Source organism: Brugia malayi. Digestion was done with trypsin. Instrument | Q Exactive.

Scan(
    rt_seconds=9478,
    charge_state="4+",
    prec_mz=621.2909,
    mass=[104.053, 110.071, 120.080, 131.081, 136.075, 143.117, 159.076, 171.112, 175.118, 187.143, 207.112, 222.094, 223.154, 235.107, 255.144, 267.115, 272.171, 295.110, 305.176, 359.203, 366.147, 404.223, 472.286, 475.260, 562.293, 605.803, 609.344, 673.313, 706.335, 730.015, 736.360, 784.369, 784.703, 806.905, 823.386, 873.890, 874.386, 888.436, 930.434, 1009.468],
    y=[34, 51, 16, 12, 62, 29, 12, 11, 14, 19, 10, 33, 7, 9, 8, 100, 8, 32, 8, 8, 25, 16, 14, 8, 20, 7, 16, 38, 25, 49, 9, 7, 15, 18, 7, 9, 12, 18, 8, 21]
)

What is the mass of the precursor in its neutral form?
2481.134 Da. Working: subtract the proton mass 1.00728 from the m/z, then multiply by 4.

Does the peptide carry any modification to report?
Yes, carbamidomethylation on C8 and carbamidomethylation on C11.

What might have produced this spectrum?
MYAVGTLC(cam)DRC(cam)PSNTFHLSPR
Posterior probability: 99%
Close rivals: none close

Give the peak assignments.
{"a2+": 267.12, "Y immonium": 136.08, "H immonium": 110.07, "y19+++": 730.02, "y17+++": 673.31, "M immonium": 104.05, "b2+": 295.11, "internal-AV-CO": 143.12, "b3+": 366.15, "y18+++": 706.34, "y17++": 1009.47, "F immonium": 120.08, "y5+": 609.34, "y20+++ isotope": 784.70, "y4+": 472.29, "y1+": 175.12, "y14++ isotope": 874.39, "internal-GT-CO": 131.08, "internal-GT": 159.08, "internal-AV": 171.11, "internal-YA-CO": 207.11, "internal-YA": 235.11, "y14++": 873.89, "b7+": 736.36, "y5++": 305.18, "y15++": 930.43, "y2-NH3+": 255.14, "y3+": 359.20, "y2+": 272.17, "y20+++": 784.37}